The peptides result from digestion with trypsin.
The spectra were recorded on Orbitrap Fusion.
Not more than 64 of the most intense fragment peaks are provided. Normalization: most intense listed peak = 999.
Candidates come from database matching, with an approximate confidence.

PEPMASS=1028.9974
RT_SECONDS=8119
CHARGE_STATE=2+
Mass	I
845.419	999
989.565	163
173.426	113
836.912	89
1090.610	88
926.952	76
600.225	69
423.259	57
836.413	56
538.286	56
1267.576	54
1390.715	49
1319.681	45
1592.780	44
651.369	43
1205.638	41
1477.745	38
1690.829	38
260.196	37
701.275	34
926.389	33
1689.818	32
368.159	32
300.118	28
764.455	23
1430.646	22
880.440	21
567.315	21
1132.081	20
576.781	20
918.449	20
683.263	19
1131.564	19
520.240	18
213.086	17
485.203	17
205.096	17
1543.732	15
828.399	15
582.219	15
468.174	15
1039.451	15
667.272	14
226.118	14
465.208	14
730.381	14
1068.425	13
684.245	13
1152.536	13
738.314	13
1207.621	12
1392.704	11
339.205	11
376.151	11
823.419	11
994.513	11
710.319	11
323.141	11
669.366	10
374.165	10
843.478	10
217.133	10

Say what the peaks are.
{"260.196": "y(2)", "423.259": "y(3)", "538.286": "y(4)", "651.369": "y(5)", "764.455": "y(6)", "989.565": "y(8)", "1090.610": "y(9)", "1205.638": "y(10)", "1319.681": "y(11)", "1390.715": "y(12)", "1477.745": "y(13)", "1592.780": "y(14)", "1689.818": "y(15)", "845.419": "y(15)++", "926.952": "y(16)++", "205.096": "b(2)", "368.159": "b(3)", "465.208": "b(4)", "667.272": "b(6)", "738.314": "b(7)", "1068.425": "b(10)", "836.413": "y(15)-H2O++", "836.912": "y(15)-NH3++", "213.086": "int. PN[+0.9840]", "226.118": "int. PQ", "300.118": "int. PN[+0.9840]S", "376.151": "int. YPN[+0.9840]", "567.315": "int. PQLLD", "600.225": "int. PN[+0.9840]SAND", "1690.829": "y(15) isotope"}

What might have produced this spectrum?
- FGYPN[+0.9840]SANDTPQLLDYLK (very high, 99%)

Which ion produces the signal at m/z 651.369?
Assignment for m/z 651.369: y(5), i.e. the last 5 residues (LDYLK), charge 1+.

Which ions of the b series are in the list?
b2, b3, b4, b6, b7 and b10.

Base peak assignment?
m/z 845.419 is labelled y(15)++, which refers to the last 15 residues (PNSANDTPQLLDYLK), charge 2+.

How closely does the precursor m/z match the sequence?
The computed m/z is 1028.9967; the error is therefore +0.6 ppm.